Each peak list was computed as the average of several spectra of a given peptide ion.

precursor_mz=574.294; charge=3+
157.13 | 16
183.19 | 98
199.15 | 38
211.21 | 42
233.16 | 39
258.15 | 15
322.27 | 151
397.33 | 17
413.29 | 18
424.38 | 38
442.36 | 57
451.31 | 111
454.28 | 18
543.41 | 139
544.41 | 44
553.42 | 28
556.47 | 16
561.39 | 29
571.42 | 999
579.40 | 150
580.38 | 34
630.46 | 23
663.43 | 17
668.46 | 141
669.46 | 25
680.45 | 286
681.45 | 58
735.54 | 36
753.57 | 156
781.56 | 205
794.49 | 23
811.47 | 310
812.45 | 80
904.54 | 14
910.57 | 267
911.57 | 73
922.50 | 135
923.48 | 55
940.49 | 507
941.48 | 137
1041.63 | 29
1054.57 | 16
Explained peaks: y2 322.27, b4-H2O 424.38, b4 442.36, y3 451.31, a5 543.41, b5-H2O 553.42, y4-H2O 561.39, b5 571.42, y4 579.40, y4 isotope 580.38, b6 668.46, b6 isotope 669.46, y5 680.45, y5 isotope 681.45, a7 753.57, b7 781.56, y6-NH3 794.49, y6 811.47, y6 isotope 812.45, b8 910.57, b8 isotope 911.57, y7-H2O 922.50, y7 940.49, y7 isotope 941.48, b9 1041.63
Matches:
  RVVSEPIEMTQEFR, 99%
PTMs: none
Share of listed intensity explained: 89%
Bond coverage: 9 of 13

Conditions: Organism: Zea mays. MS/MS fragmentation: HCD. Expect fragment mass errors of up to 0.5 m/z.